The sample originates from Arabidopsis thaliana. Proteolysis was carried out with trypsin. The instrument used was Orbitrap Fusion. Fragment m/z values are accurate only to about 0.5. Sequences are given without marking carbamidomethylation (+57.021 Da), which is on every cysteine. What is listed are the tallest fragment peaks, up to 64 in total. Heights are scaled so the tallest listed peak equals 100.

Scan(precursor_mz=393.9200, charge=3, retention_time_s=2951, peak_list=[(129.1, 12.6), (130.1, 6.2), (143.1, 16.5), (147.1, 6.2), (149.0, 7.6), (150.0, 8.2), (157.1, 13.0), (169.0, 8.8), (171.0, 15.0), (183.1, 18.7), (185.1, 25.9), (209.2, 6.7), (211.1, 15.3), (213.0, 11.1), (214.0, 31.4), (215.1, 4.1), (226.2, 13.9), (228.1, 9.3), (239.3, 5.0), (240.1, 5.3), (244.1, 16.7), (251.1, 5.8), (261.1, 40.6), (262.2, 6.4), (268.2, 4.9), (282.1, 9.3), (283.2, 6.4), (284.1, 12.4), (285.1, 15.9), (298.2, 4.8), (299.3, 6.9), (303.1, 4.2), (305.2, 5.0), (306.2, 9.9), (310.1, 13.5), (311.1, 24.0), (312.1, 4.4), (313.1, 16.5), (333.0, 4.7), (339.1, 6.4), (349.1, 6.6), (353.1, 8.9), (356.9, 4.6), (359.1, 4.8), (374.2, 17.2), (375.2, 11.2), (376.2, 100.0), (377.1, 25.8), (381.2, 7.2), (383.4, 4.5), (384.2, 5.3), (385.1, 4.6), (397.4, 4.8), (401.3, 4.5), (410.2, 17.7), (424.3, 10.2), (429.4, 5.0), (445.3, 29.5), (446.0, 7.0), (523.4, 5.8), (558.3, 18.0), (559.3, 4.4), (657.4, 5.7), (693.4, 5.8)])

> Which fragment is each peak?
y1: 147.1
y2: 261.1
y3: 374.2
y4: 445.3
y5: 558.3
y6: 657.4
b2: 143.1
b3: 214.0
b4: 313.1
b5: 410.2
y1-H2O: 129.1
y2-NH3: 244.1
a4: 285.1
y5 iso1: 559.3

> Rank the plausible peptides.
AAAVPIVIAINK [0.99]

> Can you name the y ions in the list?
y1, y2, y3, y4, y5 and y6.

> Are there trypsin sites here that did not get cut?
No.

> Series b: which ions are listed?
b2, b3, b4 and b5.